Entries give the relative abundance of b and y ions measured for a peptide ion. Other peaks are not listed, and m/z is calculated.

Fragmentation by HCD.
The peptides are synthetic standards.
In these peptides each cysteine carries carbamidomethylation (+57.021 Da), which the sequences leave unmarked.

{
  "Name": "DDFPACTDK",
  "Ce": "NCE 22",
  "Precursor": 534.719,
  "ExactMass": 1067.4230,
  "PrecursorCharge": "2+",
  "x": [231.061, 346.158, 363.187, 378.130, 419.692, 475.182, 523.218, 594.255, 691.308, 838.376],
  "height": [160, 170, 10, 140, 360, 10, 30, 80, 1000, 130],
  "label": ["b2", "y6++", "y3", "b3", "y7++", "b4", "y4", "y5", "y6", "y7"]
}

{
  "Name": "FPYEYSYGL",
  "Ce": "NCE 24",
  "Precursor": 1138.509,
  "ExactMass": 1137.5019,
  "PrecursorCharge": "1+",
  "x": [245.128, 352.187, 408.192, 439.219, 537.234, 602.282, 700.298, 731.325, 787.330, 894.388, 950.393, 991.441, 1007.415],
  "height": [90, 60, 110, 40, 620, 140, 940, 180, 740, 90, 1000, 210, 450],
  "label": ["b2", "y3", "b3", "y4", "b4", "y5", "b5", "y6", "b6", "y7", "b7", "y8", "b8"]
}

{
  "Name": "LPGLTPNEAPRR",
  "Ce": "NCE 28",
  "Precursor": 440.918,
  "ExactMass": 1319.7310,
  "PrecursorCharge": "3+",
  "x": [175.119, 211.144, 250.159, 268.166, 420.228, 470.752, 527.294, 555.804, 604.331],
  "height": [36, 54, 54, 36, 179, 161, 125, 1000, 518],
  "label": ["y1", "b2", "y4++", "b3", "y7++", "y8++", "y9++", "y10++", "y11++"]
}